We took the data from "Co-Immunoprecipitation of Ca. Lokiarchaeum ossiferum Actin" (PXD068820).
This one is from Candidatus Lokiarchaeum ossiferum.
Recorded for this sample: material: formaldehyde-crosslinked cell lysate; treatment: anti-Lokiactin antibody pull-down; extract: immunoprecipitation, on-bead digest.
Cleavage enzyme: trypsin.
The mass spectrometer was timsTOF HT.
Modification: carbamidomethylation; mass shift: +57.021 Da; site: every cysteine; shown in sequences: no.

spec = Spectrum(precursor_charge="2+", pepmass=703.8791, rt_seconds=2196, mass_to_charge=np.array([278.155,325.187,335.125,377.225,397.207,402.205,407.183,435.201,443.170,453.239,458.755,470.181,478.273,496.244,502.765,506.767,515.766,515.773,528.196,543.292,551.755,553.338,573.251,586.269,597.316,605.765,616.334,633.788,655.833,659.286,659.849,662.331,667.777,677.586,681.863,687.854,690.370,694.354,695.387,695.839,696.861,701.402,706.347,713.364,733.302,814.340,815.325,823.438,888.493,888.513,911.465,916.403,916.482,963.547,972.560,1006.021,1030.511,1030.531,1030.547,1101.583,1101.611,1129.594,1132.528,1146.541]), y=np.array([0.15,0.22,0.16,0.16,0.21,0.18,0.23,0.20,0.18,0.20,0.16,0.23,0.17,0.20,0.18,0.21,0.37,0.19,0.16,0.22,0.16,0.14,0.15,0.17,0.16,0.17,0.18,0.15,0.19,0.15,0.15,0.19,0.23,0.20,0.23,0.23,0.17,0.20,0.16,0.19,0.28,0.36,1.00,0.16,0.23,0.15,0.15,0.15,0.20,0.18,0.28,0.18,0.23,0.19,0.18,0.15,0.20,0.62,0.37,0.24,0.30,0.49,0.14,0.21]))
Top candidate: YRDLGTPINVMK
Assignment confidence: confident, 98%
Runners-up: none found
Elemental formula: C62H103N17O18S | Calculated mass: 1405.7388 Da | Precursor mass error: +3.5 ppm | Share of listed intensity explained: 35% | Bond coverage: 6 of 11 | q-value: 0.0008 | Species: Candidatus Lokiarchaeum | Precursor neutral mass: 1405.744 Da
Fragment matches: {"278.155": "y2", "377.225": "y3", "701.402": "y6", "972.560": "y9", "435.201": "b3", "706.347": "b6", "402.205": "b7^2+", "916.482": "b8", "458.755": "b8^2+", "1030.531": "b9", "515.773": "b9^2+", "1129.594": "b10", "478.273": "y9-17^2+", "506.767": "b9-18^2+", "888.493": "a8", "1101.611": "a10", "325.187": "int. PIN"}